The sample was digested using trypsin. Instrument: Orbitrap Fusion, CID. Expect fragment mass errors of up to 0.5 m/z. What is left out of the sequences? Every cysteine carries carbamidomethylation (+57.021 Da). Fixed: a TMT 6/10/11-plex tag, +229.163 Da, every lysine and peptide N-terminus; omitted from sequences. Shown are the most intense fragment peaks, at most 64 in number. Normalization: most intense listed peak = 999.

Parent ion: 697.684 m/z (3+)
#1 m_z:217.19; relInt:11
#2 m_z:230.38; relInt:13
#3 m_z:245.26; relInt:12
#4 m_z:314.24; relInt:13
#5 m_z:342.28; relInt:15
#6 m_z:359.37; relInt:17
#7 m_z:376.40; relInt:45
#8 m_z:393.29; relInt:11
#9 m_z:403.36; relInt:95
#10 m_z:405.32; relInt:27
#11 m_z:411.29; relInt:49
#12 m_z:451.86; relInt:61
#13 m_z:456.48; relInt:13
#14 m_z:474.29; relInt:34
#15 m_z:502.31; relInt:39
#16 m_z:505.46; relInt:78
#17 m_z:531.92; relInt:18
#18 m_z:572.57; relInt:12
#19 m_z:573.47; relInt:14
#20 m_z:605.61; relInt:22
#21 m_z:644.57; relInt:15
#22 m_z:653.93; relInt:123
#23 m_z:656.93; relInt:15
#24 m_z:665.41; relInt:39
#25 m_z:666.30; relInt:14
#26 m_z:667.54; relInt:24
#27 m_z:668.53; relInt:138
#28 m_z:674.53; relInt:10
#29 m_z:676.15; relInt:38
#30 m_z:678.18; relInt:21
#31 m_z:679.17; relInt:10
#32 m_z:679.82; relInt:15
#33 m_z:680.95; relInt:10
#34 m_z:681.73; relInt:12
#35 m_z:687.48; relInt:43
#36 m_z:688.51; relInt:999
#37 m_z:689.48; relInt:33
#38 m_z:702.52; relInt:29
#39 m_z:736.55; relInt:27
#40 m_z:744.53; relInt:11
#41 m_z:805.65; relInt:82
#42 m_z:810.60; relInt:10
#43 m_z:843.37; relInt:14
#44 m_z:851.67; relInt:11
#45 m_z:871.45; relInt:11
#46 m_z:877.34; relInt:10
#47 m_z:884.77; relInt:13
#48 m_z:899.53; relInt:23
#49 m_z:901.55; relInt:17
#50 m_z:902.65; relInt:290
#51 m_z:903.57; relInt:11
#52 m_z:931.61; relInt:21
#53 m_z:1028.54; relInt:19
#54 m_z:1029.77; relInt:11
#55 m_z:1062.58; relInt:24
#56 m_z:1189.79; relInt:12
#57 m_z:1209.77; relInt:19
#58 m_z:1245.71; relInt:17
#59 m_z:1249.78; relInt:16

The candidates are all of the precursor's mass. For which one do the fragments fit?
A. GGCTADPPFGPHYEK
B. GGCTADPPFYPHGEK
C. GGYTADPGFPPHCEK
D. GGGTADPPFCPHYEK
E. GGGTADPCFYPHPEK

GGGTADPPFCPHYEK, candidate D.

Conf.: very strong, 99%
Matched peaks:
376.40 y1
403.36 y4 2+
451.86 y5 2+
502.31 b4
505.46 y2
605.61 y7 2+
653.93 y8 2+
668.53 y3
688.51 b6
689.48 b6 isotope
702.52 y9 2+
805.65 y4
902.65 y5
903.57 y5 isotope
1062.58 y6
1209.77 y7